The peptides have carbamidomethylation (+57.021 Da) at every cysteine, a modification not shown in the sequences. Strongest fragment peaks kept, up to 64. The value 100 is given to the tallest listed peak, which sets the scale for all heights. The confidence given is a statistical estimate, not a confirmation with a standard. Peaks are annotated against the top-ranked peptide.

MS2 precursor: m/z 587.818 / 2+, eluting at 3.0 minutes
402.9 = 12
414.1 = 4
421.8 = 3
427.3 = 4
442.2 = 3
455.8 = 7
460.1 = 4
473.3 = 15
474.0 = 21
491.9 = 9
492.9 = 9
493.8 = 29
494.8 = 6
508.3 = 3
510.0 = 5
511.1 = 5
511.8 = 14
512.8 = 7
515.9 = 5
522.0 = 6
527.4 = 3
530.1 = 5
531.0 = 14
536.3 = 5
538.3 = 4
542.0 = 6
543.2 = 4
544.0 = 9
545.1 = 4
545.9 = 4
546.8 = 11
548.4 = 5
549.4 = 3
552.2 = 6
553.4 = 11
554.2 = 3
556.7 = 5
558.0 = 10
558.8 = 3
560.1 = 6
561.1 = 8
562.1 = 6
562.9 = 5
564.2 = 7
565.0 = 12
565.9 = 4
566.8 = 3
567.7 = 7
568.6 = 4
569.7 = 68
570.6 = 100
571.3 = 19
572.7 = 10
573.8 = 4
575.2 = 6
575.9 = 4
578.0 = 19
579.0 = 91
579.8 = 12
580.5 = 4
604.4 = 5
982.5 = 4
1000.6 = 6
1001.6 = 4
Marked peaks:
y5	604.4
b5	571.3
b5-H2O	553.4
b9-H2O	982.5
precursor-H2O++	579.0
Proposed peptide: RTVVDSEGRR (confidence 90%)
Chemical formula: C46H83N19O17
Theoretical neutral mass: 1173.6214 Da
Intensity explained: 19%
Bond coverage: 1 of 9
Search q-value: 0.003
Source protein: HCLS1-associated protein X-1 (Hax1, O35387)
Position in protein: 228-237
Protein's organism: Mus musculus
Neutral mass: 1173.621 Da

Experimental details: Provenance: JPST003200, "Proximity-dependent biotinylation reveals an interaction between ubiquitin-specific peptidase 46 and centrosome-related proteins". Material from Mus musculus was analysed. Sample details: strain: Neuro2a; material: cells; treatment: biotin; extract: streptavidin pull-down, SDS-PAGE gel slice, in-gel trypsin digest; method: nanoLC C18, LTQ-Orbitrap Velos Pro, data-dependent CID. Digestion of the proteins employed trypsin. Low-resolution MS/MS; allow 0.5 m/z on fragment masses.